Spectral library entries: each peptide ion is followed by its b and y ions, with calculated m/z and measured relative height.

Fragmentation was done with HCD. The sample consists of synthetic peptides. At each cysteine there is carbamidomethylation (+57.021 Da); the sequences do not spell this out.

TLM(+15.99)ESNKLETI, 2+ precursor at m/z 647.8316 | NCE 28
1163.561, int 9 <b10>
1080.524, int 50 <y9>
1062.514, int 58 <b9>
933.489, int 51 <y8>
820.387, int 12 <b7>
804.446, int 27 <y7>
717.414, int 9 <y6>
692.292, int 5 <b6>
603.371, int 7 <y5>
597.308, int 3 <y10++>
582.284, int 7 <b10++>
578.249, int 4 <b5>
540.766, int 17 <y9++>
531.760, int 26 <b9++>
491.217, int 8 <b4>
467.239, int 4 <b8++>
410.697, int 5 <b7++>
362.174, int 15 <b3>
233.150, int 100 <y2>
215.139, int 57 <b2>
132.102, int 27 <y1>

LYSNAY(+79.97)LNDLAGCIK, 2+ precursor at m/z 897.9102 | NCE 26
1648.708, int 1 <b14>
1518.666, int 43 <y13>
1431.634, int 22 <y12>
1318.572, int 23 <b11>
1317.591, int 58 <y11>
1247.534, int 33 <b10>
1246.554, int 96 <y10>
1134.450, int 10 <b9>
1019.423, int 5 <b8>
1003.524, int 100 <y9>
905.380, int 11 <b7>
890.440, int 82 <y8>
841.368, int 27 <y14++>
792.296, int 27 <b6>
776.397, int 33 <y7>
759.837, int 70 <y13++>
716.321, int 22 <y12++>
661.370, int 33 <y6>
659.299, int 20 <y11++>
549.267, int 27 <b5>
548.286, int 58 <y5>
478.230, int 14 <b4>
477.249, int 71 <y4>
420.228, int 14 <y3>
364.187, int 19 <b3>
277.155, int 48 <b2>
260.197, int 11 <y2>
147.113, int 12 <y1>

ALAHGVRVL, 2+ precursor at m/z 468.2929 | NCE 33
864.541, int 3 <y8>
751.457, int 55 <y7>
680.420, int 47 <y6>
549.314, int 2 <b6>
543.361, int 100 <y5>
486.340, int 8 <y4>
450.246, int 4 <b5>
432.774, int 12 <y8++>
402.746, int 1 <b8++>
393.224, int 4 <b4>
387.271, int 4 <y3>
376.232, int 37 <y7++>
353.211, int 5 <b7++>
340.714, int 98 <y6++>
256.166, int 2 <b3>
231.170, int 1 <y2>
185.128, int 30 <b2>
132.102, int 13 <y1>

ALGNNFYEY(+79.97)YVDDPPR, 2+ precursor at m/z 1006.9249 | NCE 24
1644.625, int 17 <b13>
1396.546, int 39 <y10>
1315.503, int 4 <b10>
1233.482, int 11 <y9>
1104.440, int 27 <y8>
971.406, int 5 <y15++>
914.864, int 10 <y14++>
909.410, int 4 <b8>
780.367, int 5 <b7>
698.347, int 12 <y6>
617.304, int 8 <b6>
599.278, int 9 <y5>
484.251, int 7 <y4>
470.236, int 5 <b5>
369.224, int 100 <y3>
175.119, int 3 <y1>